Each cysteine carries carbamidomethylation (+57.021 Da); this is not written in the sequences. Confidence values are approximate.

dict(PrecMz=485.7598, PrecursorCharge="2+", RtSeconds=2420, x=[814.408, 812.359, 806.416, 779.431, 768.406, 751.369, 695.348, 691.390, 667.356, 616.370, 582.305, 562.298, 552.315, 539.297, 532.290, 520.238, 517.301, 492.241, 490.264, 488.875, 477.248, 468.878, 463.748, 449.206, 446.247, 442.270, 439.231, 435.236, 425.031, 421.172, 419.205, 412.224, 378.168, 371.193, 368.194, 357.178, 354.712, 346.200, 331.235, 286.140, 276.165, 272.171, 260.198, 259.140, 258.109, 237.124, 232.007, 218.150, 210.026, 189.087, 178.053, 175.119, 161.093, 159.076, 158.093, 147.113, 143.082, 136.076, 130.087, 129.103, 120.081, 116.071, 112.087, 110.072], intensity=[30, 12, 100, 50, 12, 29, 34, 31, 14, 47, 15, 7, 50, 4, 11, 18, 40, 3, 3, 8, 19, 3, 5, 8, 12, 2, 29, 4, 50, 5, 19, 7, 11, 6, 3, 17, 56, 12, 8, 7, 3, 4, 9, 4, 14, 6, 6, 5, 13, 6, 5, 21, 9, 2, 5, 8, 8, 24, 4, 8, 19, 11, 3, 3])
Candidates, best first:
* FDRIYTR: very strong, 99%
Modified residues: none; Elemental formula: C44H67N13O12; Intensity explained: 46%; Bonds covered: 6 of 6; From protein: Long-chain-fatty-acid--CoA ligase (CHLRE_13g566650v5, A0A2K3CZB0); Location: 327-333; Taxon: Chlamydomonas reinhardtii; Observed mass: 969.505 Da
Ions assigned: 112.087 immonium R-NH3 | 120.081 immonium F | 136.076 immonium Y | 158.093 y1-NH3 | 175.119 y1 | 259.140 y2-NH3 | 276.165 y2 | 346.200 y5-NH3++ | 354.712 y5++ | 412.224 y6++ | 419.205 b3 | 439.231 y3 | 477.248 precursor-NH3++ | 532.290 b4 | 552.315 y4 | 667.356 a5 | 691.390 y5-NH3 | 695.348 b5 | 806.416 y6-NH3

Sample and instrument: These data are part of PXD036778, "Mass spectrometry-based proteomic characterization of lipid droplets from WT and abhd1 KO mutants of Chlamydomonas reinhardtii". Source species: Chlamydomonas reinhardtii. The sample: material: isolated lipid droplets; treatment: nitrogen starvation; genotype: wild type. Digestion protease: trypsin. Instrument: Q Exactive HF.